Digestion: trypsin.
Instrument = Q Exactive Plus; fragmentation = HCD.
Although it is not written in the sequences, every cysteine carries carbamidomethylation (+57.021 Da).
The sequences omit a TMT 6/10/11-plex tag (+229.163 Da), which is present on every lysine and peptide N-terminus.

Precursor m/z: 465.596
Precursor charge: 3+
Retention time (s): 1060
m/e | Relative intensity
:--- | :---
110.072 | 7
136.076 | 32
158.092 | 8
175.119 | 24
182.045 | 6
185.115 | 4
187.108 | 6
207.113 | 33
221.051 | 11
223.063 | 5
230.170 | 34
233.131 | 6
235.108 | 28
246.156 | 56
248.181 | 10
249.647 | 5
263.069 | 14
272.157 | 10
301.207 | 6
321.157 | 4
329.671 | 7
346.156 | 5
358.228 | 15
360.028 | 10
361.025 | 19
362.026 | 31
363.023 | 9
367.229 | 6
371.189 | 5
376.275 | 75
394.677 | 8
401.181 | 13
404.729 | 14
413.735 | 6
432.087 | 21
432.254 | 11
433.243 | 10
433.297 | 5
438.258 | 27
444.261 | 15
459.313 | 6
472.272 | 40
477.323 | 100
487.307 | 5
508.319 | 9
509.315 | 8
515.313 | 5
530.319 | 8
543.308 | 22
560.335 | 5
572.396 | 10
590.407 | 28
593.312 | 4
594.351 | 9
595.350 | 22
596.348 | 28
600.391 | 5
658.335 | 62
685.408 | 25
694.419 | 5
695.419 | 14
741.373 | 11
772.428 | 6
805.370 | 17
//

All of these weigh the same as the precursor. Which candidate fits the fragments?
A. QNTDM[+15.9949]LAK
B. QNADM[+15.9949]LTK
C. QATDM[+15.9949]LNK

B, which is QNADM[+15.9949]LTK. Matched b and y ions per candidate: 3 for A, 8 for B and 4 for C.

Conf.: 99%
Peaks accounted for:
m/z 230.170: tag ion
m/z 358.228: b1
m/z 376.275: y1
m/z 444.261: precursor-64^3
m/z 459.313: y2-18
m/z 472.272: b2
m/z 477.323: y2
m/z 515.313: a3
m/z 543.308: b3
m/z 572.396: y3-18
m/z 590.407: y3
m/z 658.335: b4
m/z 741.373: b5-64
m/z 805.370: b5